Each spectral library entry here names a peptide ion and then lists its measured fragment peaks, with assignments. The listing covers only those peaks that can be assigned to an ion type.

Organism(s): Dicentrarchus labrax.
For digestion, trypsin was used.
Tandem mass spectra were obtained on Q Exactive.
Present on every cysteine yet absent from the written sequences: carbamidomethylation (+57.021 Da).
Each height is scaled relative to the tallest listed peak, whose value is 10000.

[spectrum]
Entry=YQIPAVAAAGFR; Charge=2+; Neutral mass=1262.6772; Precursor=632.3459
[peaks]
120.081; 213 <imm(F)>
136.076; 5220 <imm(Y)>
141.102; 351 <int. PA-CO>
143.118; 149 <int. AV-CO>
169.097; 821 <int. PA>
171.113; 143 <int. AV>
175.119; 328 <y1+>
264.134; 345 <a2+>
268.165; 472 <int. PAV>
275.102; 1578 <b2-NH3+>
292.129; 8218 <b2+>
339.203; 309 <int. QIP>
379.208; 114 <y3+>
405.212; 522 <b3+>
410.238; 226 <int. QIPA>
430.243; 424 <y9++>
450.245; 222 <y4+>
481.277; 186 <int. PAVAAA>
486.783; 113 <y10++>
521.283; 418 <y5+>
592.320; 1083 <y6+>
691.387; 754 <y7+>
762.425; 644 <y8+>
842.451; 216 <y9-NH3+>
859.477; 10000 <y9+>
972.561; 1404 <y10+>
Estimated probability: 99%

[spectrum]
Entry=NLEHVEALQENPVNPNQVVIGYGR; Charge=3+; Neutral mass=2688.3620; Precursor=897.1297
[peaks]
197.129; 1267 <int. PV>
200.139; 597 <a2+>
212.103; 1316 <int. NP>
226.082; 771 <int. EN-H2O>
228.133; 657 <b2+>
232.141; 795 <y2+>
242.150; 659 <int. LQ>
244.093; 490 <int. EN>
258.108; 662 <int. QE>
300.155; 772 <int. VEA>
311.171; 1959 <int. NPV>
340.162; 1293 <int. PNQ>
372.152; 889 <int. QEN>
439.230; 593 <int. PNQV>
452.224; 3108 <y4+>
494.235; 775 <b4+>
565.308; 2356 <y5+>
593.303; 1115 <b5+>
664.378; 2524 <y6+>
706.883; 651 <y13++>
722.347; 1543 <b6+>
763.445; 1881 <y7+>
793.382; 3491 <b7+>
891.502; 1677 <y8+>
906.466; 3230 <b8+>
1005.550; 593 <y9+>
1034.529; 1964 <b9+>
1102.601; 10000 <y10+>
1163.569; 1799 <b10+>
1199.625; 941 <y11-NH3+>
1216.642; 7510 <y11+>
1260.587; 909 <b11-NH3+>
1277.611; 4375 <b11+>
1315.703; 894 <y12+>
1412.763; 1353 <y13+>
1413.765; 1542 <y13+ 13C>
Estimated probability: 99%

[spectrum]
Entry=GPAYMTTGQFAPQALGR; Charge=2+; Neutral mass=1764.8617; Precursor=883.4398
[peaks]
136.076; 5645 <imm(Y)>
155.082; 3149 <b2+>
175.119; 3538 <y1+>
198.124; 1731 <a3+>
226.118; 5366 <b3+>
232.141; 2742 <y2+>
641.373; 9756 <y6+>
712.411; 4988 <y7+>
859.479; 2854 <y8+>
1044.555; 6841 <y10+>
1145.608; 7266 <y11+>
1246.654; 10000 <y12+>
1377.694; 6064 <y13+>
Estimated probability: 99%